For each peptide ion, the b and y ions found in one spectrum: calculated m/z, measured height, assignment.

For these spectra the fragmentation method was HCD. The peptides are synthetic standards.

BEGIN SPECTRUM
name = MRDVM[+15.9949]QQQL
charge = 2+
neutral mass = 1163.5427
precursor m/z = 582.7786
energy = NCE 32
(132.102) 94 y1
(260.160) 108 y2
(288.149) 89 b2
(325.143) 183 b5 2+
(389.173) 364 b6 2+
(403.176) 196 b3
(453.202) 243 b7 2+
(502.244) 462 b4
(517.231) 105 b8 2+
(649.280) 999 b5
(663.313) 15 y5
(777.338) 556 b6
(877.408) 243 y7
(905.397) 506 b7
(1033.455) 95 b8
END SPECTRUM

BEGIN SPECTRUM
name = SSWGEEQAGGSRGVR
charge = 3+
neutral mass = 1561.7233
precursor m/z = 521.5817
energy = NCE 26
(175.071) 62 b2
(175.119) 8 y1
(316.185) 6 y6 2+
(344.696) 25 y7 2+
(361.151) 17 b3
(380.215) 37 y8 2+
(418.172) 11 b4
(444.244) 65 y9 2+
(508.765) 160 y10 2+
(547.215) 3 b5
(573.286) 158 y11 2+
(601.797) 999 y12 2+
(694.837) 456 y13 2+
(738.353) 23 y14 2+
END SPECTRUM

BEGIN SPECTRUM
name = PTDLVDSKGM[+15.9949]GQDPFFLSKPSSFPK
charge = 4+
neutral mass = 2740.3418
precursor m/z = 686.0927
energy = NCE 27
(147.113) 138 y1
(199.108) 546 b2
(244.166) 665 y2
(314.135) 478 b3
(427.219) 422 b4
(439.243) 51 y8 2+
(478.266) 53 y4
(526.287) 312 b5
(561.291) 70 y15 3+
(569.319) 179 y10 2+
(623.293) 96 b12 2+
(629.310) 95 y17 3+
(641.314) 302 b6
(662.351) 999 y6
(680.806) 310 b13 2+
(691.379) 726 y12 2+
(701.019) 408 y19 3+
(739.361) 296 y20 3+
(772.384) 449 y21 3+
(802.867) 181 b15 2+
(810.079) 125 y22 3+
(833.402) 155 b23 3+
(841.433) 198 y15 2+
(848.421) 729 y23 3+
(856.441) 138 b8
(877.478) 445 y8
(882.104) 439 y24 3+
(913.463) 116 b9
(943.461) 158 y17 2+
(990.562) 223 y9
END SPECTRUM

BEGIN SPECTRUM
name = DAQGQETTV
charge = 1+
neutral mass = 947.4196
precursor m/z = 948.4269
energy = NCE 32
(187.071) 379 b2
(219.134) 172 y2
(315.130) 999 b3
(320.182) 108 y3
(372.151) 577 b4
(449.224) 49 y4
(500.210) 442 b5
(577.283) 46 y5
(629.253) 563 b6
(730.300) 176 b7
(762.363) 52 y7
END SPECTRUM

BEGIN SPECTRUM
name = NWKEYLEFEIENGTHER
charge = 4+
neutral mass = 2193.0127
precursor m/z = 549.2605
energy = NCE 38
(175.119) 559 y1
(215.116) 29 b3 2+
(221.114) 95 y3 2+
(271.638) 37 y4 2+
(300.148) 91 y5 2+
(301.130) 180 b2
(304.162) 319 y2
(357.170) 201 y6 2+
(421.691) 119 y7 2+
(429.224) 24 b3
(441.220) 413 y3
(478.233) 200 y8 2+
(542.268) 248 y4
(542.755) 29 y9 2+
(558.267) 246 b4
(599.290) 726 y5
(616.289) 33 y10 2+
(713.333) 945 y6
(721.330) 293 b5
(834.414) 107 b6
(842.375) 999 y7
(955.459) 397 y8
(963.457) 77 b7
(1084.502) 114 y9
END SPECTRUM

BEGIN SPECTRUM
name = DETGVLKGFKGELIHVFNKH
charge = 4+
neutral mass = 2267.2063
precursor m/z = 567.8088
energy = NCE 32
(156.077) 999 y1
(245.077) 213 b2
(284.172) 15 y2
(346.124) 30 b3
(391.209) 46 y6 2+
(398.215) 13 y3
(403.146) 18 b4
(441.251) 11 y11 3+
(509.281) 13 y13 3+
(542.295) 19 b15 3+
(545.283) 89 y4
(551.979) 25 y14 3+
(589.674) 47 y15 3+
(597.325) 20 y10 2+
(622.696) 26 y16 3+
(641.704) 147 y17 3+
(644.352) 60 y5
(661.372) 29 y11 2+
(675.386) 294 y18 3+
(705.053) 19 b19 3+
(718.400) 14 y19 3+
(734.907) 16 y12 2+
(743.393) 20 b7
(763.417) 62 y13 2+
(781.410) 32 y6
(812.938) 12 b15 2+
(827.465) 32 y14 2+
END SPECTRUM

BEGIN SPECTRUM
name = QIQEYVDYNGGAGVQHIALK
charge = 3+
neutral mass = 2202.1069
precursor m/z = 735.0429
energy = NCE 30
(147.113) 999 y1
(242.150) 820 b2
(260.197) 438 y2
(331.234) 755 y3
(370.208) 195 b3
(433.266) 254 y8 2+
(444.318) 159 y4
(497.296) 246 y10 2+
(499.251) 144 b4
(525.806) 363 y11 2+
(581.377) 594 y5
(664.359) 381 y13 2+
(709.436) 532 y6
(721.873) 730 y14 2+
(761.383) 147 b6
(771.407) 738 y15 2+
(852.939) 421 y16 2+
(865.525) 879 y8
(917.460) 485 y17 2+
(993.584) 203 y10
(1050.605) 738 y11
(1164.648) 489 y12
(1442.739) 235 y14
END SPECTRUM

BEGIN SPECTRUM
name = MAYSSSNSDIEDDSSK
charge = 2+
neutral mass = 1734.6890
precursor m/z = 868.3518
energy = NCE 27
(203.085) 518 b2
(234.145) 41 y2
(321.177) 44 y3
(366.148) 393 b3
(436.204) 127 y4
(453.180) 184 b4
(551.231) 221 y5
(680.273) 382 y6
(767.313) 432 y14 2+
(793.357) 255 y7
(908.384) 225 y8
(995.416) 417 y9
(1109.459) 330 y10
(1196.491) 575 y11
(1283.523) 799 y12
(1370.555) 999 y13
(1533.619) 247 y14
END SPECTRUM

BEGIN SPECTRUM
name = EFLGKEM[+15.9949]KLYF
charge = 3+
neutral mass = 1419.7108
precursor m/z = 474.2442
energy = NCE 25
(166.086) 105 y1
(277.118) 23 b2
(329.150) 77 y2
(359.186) 1 y5 2+
(390.202) 1 b3
(423.707) 3 y6 2+
(442.234) 3 y3
(487.754) 54 y7 2+
(516.265) 999 y8 2+
(546.792) 1 b9 2+
(570.329) 9 y4
(572.807) 395 y9 2+
(628.323) 1 b10 2+
(646.341) 18 y10 2+
(717.364) 8 y5
(846.407) 20 y6
(974.502) 1 y7
(1031.523) 3 y8
END SPECTRUM

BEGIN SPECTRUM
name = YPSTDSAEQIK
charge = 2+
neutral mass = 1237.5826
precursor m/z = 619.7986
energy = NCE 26
(147.113) 62 y1
(260.197) 26 y2
(261.123) 152 b2
(348.155) 47 b3
(388.255) 26 y3
(449.203) 14 b4
(489.741) 27 y9 2+
(517.298) 24 y4
(538.267) 999 y10 2+
(564.230) 38 b5
(588.335) 29 y5
(675.367) 89 y6
(722.299) 5 b7
(790.394) 123 y7
(851.342) 24 b8
(891.442) 135 y8
(978.474) 438 y9
(1075.527) 106 y10
(1092.484) 25 b10
END SPECTRUM

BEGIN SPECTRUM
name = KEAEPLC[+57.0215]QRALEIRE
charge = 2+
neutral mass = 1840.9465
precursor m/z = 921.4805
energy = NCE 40
(148.060) 24 y1
(258.145) 130 b2
(304.162) 153 y2
(329.182) 128 b3
(417.246) 999 y3
(458.225) 174 b4
(507.788) 21 y8 2+
(546.288) 80 y4
(555.277) 32 b5
(587.803) 35 y9 2+
(592.298) 18 b10 2+
(659.372) 109 y5
(668.361) 42 b6
(692.872) 677 y11 2+
(713.361) 54 b12 2+
(730.409) 218 y6
(757.393) 42 y12 2+
(792.912) 270 y13 2+
(828.392) 25 b7
(847.954) 82 b14 2+
(1112.552) 44 b9
(1183.589) 21 b10
(1296.673) 21 b11
(1425.715) 84 b12
END SPECTRUM

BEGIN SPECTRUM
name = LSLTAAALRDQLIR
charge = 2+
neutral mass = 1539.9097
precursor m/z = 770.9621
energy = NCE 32
(175.119) 647 y1
(201.123) 141 b2
(288.203) 48 y2
(401.287) 23 y3
(415.255) 78 b4
(457.283) 17 y7 2+
(486.292) 23 b5
(492.801) 21 y8 2+
(528.320) 25 y9 2+
(529.346) 999 y4
(557.329) 26 b6
(563.838) 52 y10 2+
(614.362) 59 y11 2+
(627.364) 76 b12 2+
(628.366) 23 b7
(644.373) 139 y5
(670.904) 103 y12 2+
(683.906) 19 b13 2+
(714.420) 51 y13 2+
(741.451) 19 b8
(897.552) 115 b9
(984.595) 17 y8
(1012.579) 898 b10
(1055.632) 20 y9
(1140.637) 80 b11
(1253.721) 129 b12
(1366.805) 353 b13
END SPECTRUM

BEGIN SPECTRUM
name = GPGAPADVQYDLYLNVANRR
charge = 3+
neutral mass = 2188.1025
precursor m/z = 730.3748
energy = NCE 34
(155.081) 205 b2
(175.119) 324 y1
(212.103) 523 b3
(283.140) 207 b4
(331.220) 48 y2
(559.825) 187 y9 2+
(566.257) 54 b7
(617.339) 33 y10 2+
(698.870) 76 y11 2+
(762.900) 92 y12 2+
(812.434) 353 y13 2+
(869.947) 158 y14 2+
(905.466) 171 y15 2+
(953.992) 999 y16 2+
(989.511) 79 y17 2+
(1018.021) 165 y18 2+
(1118.643) 43 y9
END SPECTRUM

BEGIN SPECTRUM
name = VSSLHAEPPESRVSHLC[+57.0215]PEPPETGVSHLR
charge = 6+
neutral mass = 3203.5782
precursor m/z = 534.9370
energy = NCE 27
(175.119) 37 y1
(187.108) 94 b2
(213.135) 22 y3 2+
(256.651) 77 y4 2+
(257.149) 22 y7 3+
(262.645) 11 b5 2+
(288.203) 34 y2
(298.164) 5 b6 2+
(306.185) 39 y5 2+
(332.514) 4 y9 3+
(334.696) 82 y6 2+
(362.685) 13 b7 2+
(364.865) 108 y10 3+
(385.219) 157 y7 2+
(411.211) 15 b8 2+
(425.262) 70 y3
(440.230) 146 y12 3+
(449.741) 9 y8 2+
(459.738) 9 b9 2+
(493.573) 51 y13 3+
(498.267) 111 y9 2+
(512.294) 300 y4
(524.283) 22 b5
(531.268) 31 y14 3+
(538.606) 47 b15 3+
(546.793) 999 y10 2+
(576.954) 14 y15 3+
(595.320) 12 b6
(629.644) 40 b17 3+
(659.841) 186 y12 2+
(668.384) 117 y6
(705.009) 133 b19 3+
(724.362) 24 b7
(737.360) 40 b20 3+
(738.876) 12 b14 2+
(739.856) 25 y13 2+
(769.432) 90 y7
(795.397) 16 y21 3+
(807.405) 22 b15 2+
(827.748) 13 y22 3+
(894.442) 41 y24 3+
(898.474) 20 y8
(995.527) 20 y9
(1092.580) 29 y10
END SPECTRUM